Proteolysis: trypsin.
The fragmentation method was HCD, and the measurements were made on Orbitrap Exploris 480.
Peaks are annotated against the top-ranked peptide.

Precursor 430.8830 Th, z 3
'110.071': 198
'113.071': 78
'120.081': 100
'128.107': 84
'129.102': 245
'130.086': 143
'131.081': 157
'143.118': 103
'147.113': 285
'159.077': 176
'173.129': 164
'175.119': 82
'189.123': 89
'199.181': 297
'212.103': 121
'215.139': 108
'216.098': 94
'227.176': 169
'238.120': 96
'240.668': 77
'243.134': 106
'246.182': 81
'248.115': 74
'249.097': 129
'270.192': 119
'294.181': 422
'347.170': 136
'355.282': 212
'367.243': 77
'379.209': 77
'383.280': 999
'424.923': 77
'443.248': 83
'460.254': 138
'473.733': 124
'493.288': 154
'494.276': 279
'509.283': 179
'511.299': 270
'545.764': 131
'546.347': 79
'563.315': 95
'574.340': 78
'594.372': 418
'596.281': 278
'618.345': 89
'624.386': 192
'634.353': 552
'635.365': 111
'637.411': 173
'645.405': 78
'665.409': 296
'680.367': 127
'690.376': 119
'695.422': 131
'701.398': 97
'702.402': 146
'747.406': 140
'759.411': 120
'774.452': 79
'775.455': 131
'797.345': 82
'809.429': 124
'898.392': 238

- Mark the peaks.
  147.113: y1
294.181: y2
680.367: y6
473.733: y8++
545.764: y10++
596.281: y11++
129.102: y1-H2O
130.086: y1-NH3
173.129: a2
110.071: imm. H
120.081: imm. F

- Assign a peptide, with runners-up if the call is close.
  VTGSHEGTLDFK
Match confidence: confident, 99%
Probably co-isolated: RLIPNAIQHVK/3 at m/z 430.27, with y2 246.182, b2 270.192, b3 383.280, y4 511.299, b5 594.372, y5 624.386, b6 665.409, y6 695.422